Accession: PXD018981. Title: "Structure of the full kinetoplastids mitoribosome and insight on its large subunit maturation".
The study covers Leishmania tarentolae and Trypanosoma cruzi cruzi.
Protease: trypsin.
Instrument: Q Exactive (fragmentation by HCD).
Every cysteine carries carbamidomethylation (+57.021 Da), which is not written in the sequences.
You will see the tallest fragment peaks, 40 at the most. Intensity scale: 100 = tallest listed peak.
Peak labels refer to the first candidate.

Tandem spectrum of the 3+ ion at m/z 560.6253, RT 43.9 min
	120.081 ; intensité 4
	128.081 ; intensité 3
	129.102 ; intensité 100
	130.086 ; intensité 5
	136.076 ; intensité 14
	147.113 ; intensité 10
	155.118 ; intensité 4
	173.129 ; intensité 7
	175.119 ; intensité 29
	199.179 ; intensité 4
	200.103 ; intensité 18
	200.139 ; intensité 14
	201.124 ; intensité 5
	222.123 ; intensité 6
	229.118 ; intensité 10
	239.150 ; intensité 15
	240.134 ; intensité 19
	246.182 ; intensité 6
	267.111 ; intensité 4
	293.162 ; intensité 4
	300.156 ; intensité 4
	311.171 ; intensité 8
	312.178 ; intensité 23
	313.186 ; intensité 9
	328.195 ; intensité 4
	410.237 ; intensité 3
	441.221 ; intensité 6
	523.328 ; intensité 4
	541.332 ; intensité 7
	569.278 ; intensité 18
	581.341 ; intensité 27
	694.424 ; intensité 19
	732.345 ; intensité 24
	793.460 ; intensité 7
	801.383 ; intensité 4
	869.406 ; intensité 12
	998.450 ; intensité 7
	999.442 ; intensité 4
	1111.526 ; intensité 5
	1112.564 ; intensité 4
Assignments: b2-H2O 2+ = 120.081, imm. Y = 136.076, y1 = 175.119, internal AQ = 200.103, internal KA = 200.139, b2-H2O = 239.150, b2-NH3 = 240.134, internal EH = 267.111, b3-NH3 = 311.171, y2 = 312.178, internal AQL = 313.186, b3 = 328.195, y3 = 441.221, y4 = 569.278, y5 = 732.345, b7-H2O = 793.460, y6 = 869.406, y7 = 998.450, y8 = 1111.526
Putative IDs:
* QKAQLLEHYQEHR | very strong, 99%
PTMs: none
Chemical formula: C73H114N24O22
Theoretical neutral mass: 1678.8540 Da
Error: +0.1 ppm
Backbone bonds with an ion: 9 of 12
From protein: 2-oxoisovalerate dehydrogenase subunit alpha (LtaPh_2116300, A0A640KG17)
Position in protein: 459-471
Taxon: Leishmania tarentolae
Neutral mass: 1678.854 Da
Stretches of unproven order: Q1-A3, Q4-L5
Likely interfering peptide: LDAKLPTHVK/2 at m/z 561.34, with y1 = 147.113, b2 = 229.118, y2 = 246.182, b3 = 300.156, b5 = 541.332, y5 = 581.341, y6 = 694.424